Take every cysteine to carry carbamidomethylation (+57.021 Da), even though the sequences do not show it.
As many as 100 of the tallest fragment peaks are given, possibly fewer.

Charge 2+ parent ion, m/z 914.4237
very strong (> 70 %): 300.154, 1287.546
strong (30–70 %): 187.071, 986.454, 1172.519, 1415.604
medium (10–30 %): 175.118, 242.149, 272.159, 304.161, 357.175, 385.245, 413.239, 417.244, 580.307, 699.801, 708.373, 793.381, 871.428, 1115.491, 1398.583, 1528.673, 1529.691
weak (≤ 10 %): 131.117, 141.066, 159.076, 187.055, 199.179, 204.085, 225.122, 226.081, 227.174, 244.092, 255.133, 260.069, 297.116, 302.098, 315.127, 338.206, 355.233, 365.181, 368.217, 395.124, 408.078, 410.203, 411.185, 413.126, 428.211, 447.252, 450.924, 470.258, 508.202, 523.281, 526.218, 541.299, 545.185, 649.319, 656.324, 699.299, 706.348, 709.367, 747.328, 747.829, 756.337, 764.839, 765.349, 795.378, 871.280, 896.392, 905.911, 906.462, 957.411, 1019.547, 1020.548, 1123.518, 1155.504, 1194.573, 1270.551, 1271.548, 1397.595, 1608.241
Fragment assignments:
ion	m/z
b3	300.154
y10	1287.546
y9	1172.519
y11	1415.604
y7	986.454
b2	187.071
y6	871.428
y4	580.307
y11-NH3	1398.583
y2	304.161
b4	413.239
y3	417.244
int(LQ)	242.149
a3	272.159
y12	1528.673
y1	175.118
y8	1115.491
a4	385.245
int(LQD)	357.175
y11-H2O 2+ isotope	699.801
int(QD)	244.092
y11-H2O	1397.595
int(IL)	227.174
int(IL-CO)	199.179
y11-H2O 2+	699.299
b6	656.324
int(ILQD)	470.258
b5	541.299
int(ILQ)	355.233
parent-NH3 2+	905.911
a2	159.076
b9	957.411
y12-NH3 2+	756.337
b5-H2O	523.281
int(DGE)	302.098
Sequence: GEILQDGEDYQYIER [confident, 99%]
Calculated monoisotopic mass: 1826.8323 Da | Precursor mass error: +0.3 ppm | Share of listed intensity explained: 80% | Protein: Nexilin (NEXN, Q0ZGT2) | Location: 619-633 | Residues the ladder does not order: G1-E2, Y10-Q11

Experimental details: Sampled organism(s): Homo sapiens. Acquired with HCD fragmentation.